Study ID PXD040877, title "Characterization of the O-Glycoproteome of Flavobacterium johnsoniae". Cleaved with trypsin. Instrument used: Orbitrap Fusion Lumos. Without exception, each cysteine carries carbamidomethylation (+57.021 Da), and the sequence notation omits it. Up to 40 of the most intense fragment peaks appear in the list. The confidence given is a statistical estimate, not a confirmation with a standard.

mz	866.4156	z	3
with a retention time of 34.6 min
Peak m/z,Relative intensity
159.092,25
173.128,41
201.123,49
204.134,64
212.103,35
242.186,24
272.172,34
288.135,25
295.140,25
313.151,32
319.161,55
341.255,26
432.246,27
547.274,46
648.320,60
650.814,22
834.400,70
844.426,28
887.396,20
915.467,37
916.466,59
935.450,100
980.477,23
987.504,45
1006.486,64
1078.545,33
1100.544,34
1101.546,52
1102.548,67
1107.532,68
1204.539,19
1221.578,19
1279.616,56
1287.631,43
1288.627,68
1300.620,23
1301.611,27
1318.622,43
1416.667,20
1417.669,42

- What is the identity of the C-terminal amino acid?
  It is lysine (K).

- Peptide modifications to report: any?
  None to report.

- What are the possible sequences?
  {"LKVSTDYDGVSNPNTATWTDIDGK": "99%"}

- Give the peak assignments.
  159.092 W immonium, 204.134 y2, 212.103 internal-NP, 242.186 b2, 288.135 internal-TW, 295.140 internal-PNT-H2O, 313.151 internal-PNT, 319.161 y3, 341.255 b3, 432.246 y4, 547.274 y5, 648.320 y6, 650.814 y12-H2O^2, 834.400 y7, 887.396 y17-NH3^2, 935.450 y8, 1006.486 y9, 1078.545 b10, 1107.532 y10, 1204.539 y11-NH3, 1221.578 y11, 1279.616 b12, 1300.620 y12-H2O, 1301.611 y12-NH3, 1318.622 y12

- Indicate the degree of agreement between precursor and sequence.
  Calculation gives m/z 866.4170, hence an error of -1.7 ppm.

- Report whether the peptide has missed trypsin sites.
  The peptide has 1, after K2.

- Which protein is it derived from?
  Endonuclease/exonuclease/phosphatase (Fjoh_0074, A5FNW0), residues 548 to 571.

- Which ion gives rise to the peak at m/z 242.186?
  m/z 242.186 is identified as b2, representing the first 2 residues (LK), charge 1+.